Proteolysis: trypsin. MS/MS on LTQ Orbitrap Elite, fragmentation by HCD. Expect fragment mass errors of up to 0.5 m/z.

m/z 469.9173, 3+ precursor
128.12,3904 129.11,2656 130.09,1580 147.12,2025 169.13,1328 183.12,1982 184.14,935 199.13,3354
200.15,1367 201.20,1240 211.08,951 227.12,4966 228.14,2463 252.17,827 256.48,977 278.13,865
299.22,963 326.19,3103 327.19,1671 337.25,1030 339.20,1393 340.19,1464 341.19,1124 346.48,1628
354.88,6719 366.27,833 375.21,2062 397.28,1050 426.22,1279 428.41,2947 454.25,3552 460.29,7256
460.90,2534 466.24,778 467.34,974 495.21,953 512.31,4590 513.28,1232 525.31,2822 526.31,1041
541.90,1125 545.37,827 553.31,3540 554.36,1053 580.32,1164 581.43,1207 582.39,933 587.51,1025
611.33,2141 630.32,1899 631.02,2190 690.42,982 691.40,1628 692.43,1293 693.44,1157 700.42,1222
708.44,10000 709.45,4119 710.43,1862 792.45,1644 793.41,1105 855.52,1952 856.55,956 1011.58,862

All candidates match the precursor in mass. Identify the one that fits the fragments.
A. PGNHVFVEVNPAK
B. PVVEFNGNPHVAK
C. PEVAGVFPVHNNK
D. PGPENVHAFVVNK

C, PEVAGVFPVHNNK. Looking at matched b and y ions, we get 3 for A, 4 for B, 18 for C and 6 for D.

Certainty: secure
Fragment assignments:
- y1+, 147.12
- y3+, 375.21
- y4+, 512.31
- y5+, 611.33
- y6+, 708.44
- y6++, 354.88
- y7+, 855.52
- y7++, 428.41
- y9+, 1011.58
- y10++, 541.90
- b2+, 227.12
- b3+, 326.19
- b4+, 397.28
- b5+, 454.25
- b6+, 553.31
- b7+, 700.42
- y4-NH3+, 495.21
- y6-NH3+, 691.40
- a2+, 199.13
- a5+, 426.22
- y4+ 13C, 513.28
- b6+ 13C, 554.36
- y6+ 13C, 709.45
- y7+ 13C, 856.55